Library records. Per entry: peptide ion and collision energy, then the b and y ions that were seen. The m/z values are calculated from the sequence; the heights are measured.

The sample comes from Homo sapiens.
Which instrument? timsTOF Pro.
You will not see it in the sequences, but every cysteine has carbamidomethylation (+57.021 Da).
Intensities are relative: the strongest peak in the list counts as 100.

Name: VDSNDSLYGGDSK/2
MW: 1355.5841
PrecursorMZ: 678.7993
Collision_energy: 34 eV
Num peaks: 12
463.215 67 y5
531.205 77 b5
618.237 81 b6
626.278 84 y6
731.321 100 b7
826.394 55 y8
941.421 49 y9
1055.464 86 y10
1123.454 80 b11
1142.496 44 y11
1210.486 10 b12
1257.523 90 y12

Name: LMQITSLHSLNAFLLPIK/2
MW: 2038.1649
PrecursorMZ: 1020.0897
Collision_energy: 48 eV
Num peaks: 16
357.250 72 y3
373.190 91 b3
470.334 100 y4
486.274 36 b4
583.418 32 y5
587.322 50 b5
730.486 36 y6
787.438 52 b7
801.523 11 y7
924.497 28 b8
1011.529 52 b9
1115.682 43 y10
1252.741 55 y11
1309.693 65 b12
1452.857 6 y13
1569.846 7 b14

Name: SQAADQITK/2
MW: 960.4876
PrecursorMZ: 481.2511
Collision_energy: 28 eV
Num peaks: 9
216.098 48 b2
287.135 44 b3
358.172 37 b4
361.245 25 y3
473.199 36 b5
604.330 31 y5
675.367 57 y6
746.404 100 y7
815.389 42 b8

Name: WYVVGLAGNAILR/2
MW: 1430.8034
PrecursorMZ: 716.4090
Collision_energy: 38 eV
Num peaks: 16
350.150 16 b2
401.287 13 y3
449.218 17 b3
472.324 8 y4
548.287 11 b4
586.367 14 y5
605.308 12 b5
643.389 24 y6
714.426 25 y7
718.392 10 b6
827.510 21 y8
884.531 100 y9
960.494 7 b9
983.600 80 y10
1082.668 20 y11
1245.731 9 y12

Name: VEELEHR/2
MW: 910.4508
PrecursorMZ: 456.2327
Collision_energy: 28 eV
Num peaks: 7
229.118 55 b2
312.178 63 y2
358.161 50 b3
441.220 54 y3
554.305 100 y4
683.347 64 y5
812.390 64 y6

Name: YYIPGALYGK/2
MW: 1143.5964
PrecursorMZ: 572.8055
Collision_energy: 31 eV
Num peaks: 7
327.134 57 b2
367.198 52 y3
440.218 32 b3
480.282 22 y4
551.319 20 y5
705.393 100 y7
818.477 9 y8

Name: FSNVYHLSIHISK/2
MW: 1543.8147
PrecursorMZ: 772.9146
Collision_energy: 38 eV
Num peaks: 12
448.219 60 b4
484.288 44 y4
597.372 71 y5
684.404 48 y6
748.341 55 b6
797.488 81 y7
861.425 71 b7
934.547 78 y8
948.457 100 b8
1061.542 48 b9
1097.610 9 y9
1196.679 35 y10

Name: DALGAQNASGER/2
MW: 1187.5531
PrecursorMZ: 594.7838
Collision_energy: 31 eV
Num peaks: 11
357.177 44 b4
361.183 82 y3
428.214 63 b5
448.215 53 y4
519.252 65 y5
633.295 70 y6
741.353 28 b8
761.354 100 y7
832.391 63 y8
889.412 88 y9
1002.496 28 y10

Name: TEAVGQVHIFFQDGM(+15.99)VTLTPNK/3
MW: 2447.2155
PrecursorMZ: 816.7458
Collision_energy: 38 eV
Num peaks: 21
302.135 49 b3
358.208 58 y3
401.203 40 b4
458.225 15 b5
459.256 100 y4
586.283 16 b6
673.388 34 y6
683.837 23 y12^2+
757.371 64 y13^2+
765.373 33 b14^2+
772.456 75 y7
919.492 9 y8
935.495 30 b9
976.513 45 y9
995.491 49 b18^2+
1024.517 14 y18^2+
1082.563 25 b10
1091.540 20 y10
1109.570 52 y20^2+
1357.690 19 b12
1366.667 12 y12

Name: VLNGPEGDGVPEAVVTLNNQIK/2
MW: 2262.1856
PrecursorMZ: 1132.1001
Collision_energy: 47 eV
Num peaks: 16
260.197 100 y2
327.203 47 b3
502.298 72 y4
610.320 77 b6
616.341 83 y5
729.425 36 y6
782.368 56 b8
830.473 51 y7
839.389 69 b9
929.541 58 y8
938.458 65 b10
1028.610 45 y9
1228.690 33 y11
1235.590 68 b13
1325.742 9 y12
1647.859 77 b17